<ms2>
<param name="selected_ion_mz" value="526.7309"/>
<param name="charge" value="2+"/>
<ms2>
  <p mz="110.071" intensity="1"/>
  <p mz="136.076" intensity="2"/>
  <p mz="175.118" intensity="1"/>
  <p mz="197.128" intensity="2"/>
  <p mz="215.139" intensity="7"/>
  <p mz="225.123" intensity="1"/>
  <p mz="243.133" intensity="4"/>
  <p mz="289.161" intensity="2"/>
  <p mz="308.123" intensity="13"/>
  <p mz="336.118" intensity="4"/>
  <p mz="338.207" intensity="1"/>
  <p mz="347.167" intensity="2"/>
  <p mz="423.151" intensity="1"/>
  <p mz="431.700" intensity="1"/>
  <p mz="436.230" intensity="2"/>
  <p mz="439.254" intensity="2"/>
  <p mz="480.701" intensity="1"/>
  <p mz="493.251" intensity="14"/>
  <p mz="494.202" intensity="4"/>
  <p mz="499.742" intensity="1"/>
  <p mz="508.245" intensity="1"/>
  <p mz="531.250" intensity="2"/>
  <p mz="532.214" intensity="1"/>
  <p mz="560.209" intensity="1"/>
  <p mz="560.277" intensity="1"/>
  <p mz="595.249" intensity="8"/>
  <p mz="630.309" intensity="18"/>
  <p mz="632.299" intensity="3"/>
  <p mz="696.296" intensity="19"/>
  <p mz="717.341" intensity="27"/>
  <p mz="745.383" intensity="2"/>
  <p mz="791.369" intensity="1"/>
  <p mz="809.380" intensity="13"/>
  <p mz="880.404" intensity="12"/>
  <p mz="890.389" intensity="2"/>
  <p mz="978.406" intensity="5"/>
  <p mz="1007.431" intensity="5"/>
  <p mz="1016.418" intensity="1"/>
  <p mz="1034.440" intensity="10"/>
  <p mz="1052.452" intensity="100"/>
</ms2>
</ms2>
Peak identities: 1052.452 [precursor], 717.341 [y7], 630.309 [y6], 493.251 [y5], 308.123 [a2], 880.404 [y8], 336.118 [b2], 136.076 [immonium Y], 289.161 [y3], 436.230 [y4], 110.071 [immonium H], 532.214 [a4], 431.700 [y8-H2O^2], 560.209 [b4], 175.118 [y1], 423.151 [b3]
Hits:
1. [+57.0215]-DYSHGFGGR - 0.70
2. D[+57.0215]YSHGFGGR - 0.20
Positional isomers that this scan does not fully resolve.
Source protein: Hematopoietic lineage cell-specific protein (Hcls1, P49710)
Position in protein: 152-160
Species: Mus musculus
Precursor neutral mass: 1051.447 Da

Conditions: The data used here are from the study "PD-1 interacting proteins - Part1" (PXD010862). The analysed material came from Mus musculus. Sample details: material: CD4+ effector T cells; extract: Strep-Tactin affinity purification of PD-1 complexes. Protease: trypsin. The peptides were measured on Orbitrap Fusion Lumos. Fragments with a clear isotope pattern were recalculated as singly charged ions.